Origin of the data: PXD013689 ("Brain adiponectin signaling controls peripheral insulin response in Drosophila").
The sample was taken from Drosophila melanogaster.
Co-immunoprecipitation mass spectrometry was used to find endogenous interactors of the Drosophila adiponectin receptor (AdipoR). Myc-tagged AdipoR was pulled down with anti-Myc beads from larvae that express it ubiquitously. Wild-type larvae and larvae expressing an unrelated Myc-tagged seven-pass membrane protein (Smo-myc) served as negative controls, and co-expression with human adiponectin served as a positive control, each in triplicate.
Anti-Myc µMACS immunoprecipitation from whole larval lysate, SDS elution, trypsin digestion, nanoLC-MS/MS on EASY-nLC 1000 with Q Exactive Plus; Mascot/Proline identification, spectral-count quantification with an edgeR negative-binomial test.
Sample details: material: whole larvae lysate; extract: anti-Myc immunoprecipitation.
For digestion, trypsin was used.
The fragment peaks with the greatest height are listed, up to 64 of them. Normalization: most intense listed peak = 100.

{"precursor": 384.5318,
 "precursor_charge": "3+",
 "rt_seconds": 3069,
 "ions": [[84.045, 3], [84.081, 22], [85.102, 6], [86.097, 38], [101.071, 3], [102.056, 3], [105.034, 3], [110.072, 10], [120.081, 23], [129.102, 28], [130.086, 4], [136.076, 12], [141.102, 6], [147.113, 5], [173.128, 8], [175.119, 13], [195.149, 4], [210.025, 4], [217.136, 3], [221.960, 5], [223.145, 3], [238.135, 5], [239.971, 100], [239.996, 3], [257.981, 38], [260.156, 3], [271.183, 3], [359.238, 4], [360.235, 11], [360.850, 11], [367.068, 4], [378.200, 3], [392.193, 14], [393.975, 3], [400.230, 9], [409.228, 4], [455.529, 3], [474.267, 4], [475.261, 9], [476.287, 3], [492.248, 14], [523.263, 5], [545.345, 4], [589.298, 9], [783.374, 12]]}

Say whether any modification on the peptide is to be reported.
No, none to report.

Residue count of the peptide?
Length: 11 residues.

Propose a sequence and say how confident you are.
APSIGHDDALR (prob. 99%)

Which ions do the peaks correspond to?
86.097 immonium L/I | 110.072 immonium H | 141.102 a2 | 175.119 y1 | 359.238 y3 | 360.850 y10^3 | 392.193 y7^2 | 474.267 y4 | 492.248 y9^2 | 589.298 y5 | 783.374 y7